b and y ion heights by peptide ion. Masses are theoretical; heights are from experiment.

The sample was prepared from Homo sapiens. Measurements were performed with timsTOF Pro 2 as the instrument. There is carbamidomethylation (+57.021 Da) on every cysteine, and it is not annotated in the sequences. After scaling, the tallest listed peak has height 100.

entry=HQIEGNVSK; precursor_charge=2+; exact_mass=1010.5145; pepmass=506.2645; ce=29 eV
MZ	Intensity	Annotation
234.14	45	y2
266.12	69	b2
333.21	85	y3
379.21	96	b3
504.28	66	y5
633.32	100	y6
679.32	69	b6
746.40	88	y7
778.38	92	b7
865.42	40	b8
874.46	62	y8
END

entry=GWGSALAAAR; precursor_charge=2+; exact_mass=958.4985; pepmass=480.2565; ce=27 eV
MZ	Intensity	Annotation
244.11	22	b2
246.16	12	y2
301.13	10	b3
317.19	8	y3
388.16	9	b4
388.23	31	y4
459.20	8	b5
501.31	29	y5
572.28	12	b6
572.35	16	y6
659.38	25	y7
716.40	100	y8
END

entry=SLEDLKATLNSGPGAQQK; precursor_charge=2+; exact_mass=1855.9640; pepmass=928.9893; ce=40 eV
MZ	Intensity	Annotation
445.19	100	b4
558.28	62	b5
628.34	65	y6
685.36	65	y7
686.37	72	b6
757.41	75	b7
772.39	41	y8
858.46	62	b8
886.44	65	y9
971.54	65	b9
999.52	30	y10
1085.58	85	b10
1100.57	30	y11
1171.61	70	y12
1172.62	80	b11
1383.71	35	b14
1412.79	16	y14
END

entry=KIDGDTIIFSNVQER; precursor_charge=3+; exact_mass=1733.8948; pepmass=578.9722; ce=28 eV
MZ	Intensity	Annotation
366.69	42	y6++
372.20	20	b7++
428.74	23	b8++
432.22	17	y3
440.22	24	y7++
529.26	9	b5
531.29	27	y4
545.79	17	b10++
602.81	21	b11++
630.31	52	b6
645.33	26	y5
652.35	9	b12++
732.36	100	y6
743.39	43	b7
856.48	55	b8
879.43	72	y7
992.52	35	y8
1003.55	19	b9
1090.58	15	b10
1204.62	4	b11
END

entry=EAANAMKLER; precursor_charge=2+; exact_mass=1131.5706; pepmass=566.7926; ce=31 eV
MZ	Intensity	Annotation
272.12	31	b3
304.16	46	y2
386.17	18	b4
417.25	40	y3
457.20	32	b5
545.34	38	y4
588.24	29	b6
676.38	54	y5
716.34	22	b7
747.42	93	y6
829.42	14	b8
861.46	73	y7
932.50	100	y8
958.47	31	b9
1003.54	34	y9
END

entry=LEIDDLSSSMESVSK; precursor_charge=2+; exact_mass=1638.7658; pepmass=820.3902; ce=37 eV
MZ	Intensity	Annotation
234.14	17	y2
243.13	50	b2
333.21	23	y3
356.22	12	b3
420.25	32	y4
471.24	24	b4
549.29	7	y5
586.27	61	b5
680.33	16	y6
699.36	50	b6
767.36	32	y7
786.39	17	b7
854.39	46	y8
873.42	5	b8
941.42	100	y9
960.45	16	b9
1054.51	21	y10
1091.49	6	b10
1169.54	18	y11
1220.54	8	b11
1284.56	17	y12
1307.57	8	b12
1397.65	7	y13
1406.64	5	b13
1493.67	2	b14
1526.69	9	y14
END

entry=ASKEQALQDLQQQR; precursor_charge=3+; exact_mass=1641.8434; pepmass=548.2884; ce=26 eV
MZ	Intensity	Annotation
303.18	20	y2
308.16	36	b6++
364.70	56	b7++
416.21	69	b4
428.73	70	b8++
431.24	41	y3
486.24	47	b9++
544.27	64	b5
550.30	43	y9++
559.29	65	y4
615.31	33	b6
670.84	37	b12++
672.38	38	y5
728.39	38	b7
742.89	43	y12++
786.41	23	y13++
787.41	56	y6
856.45	51	b8
915.46	100	y7
971.48	53	b9
1084.56	47	b10
1340.68	17	b12
END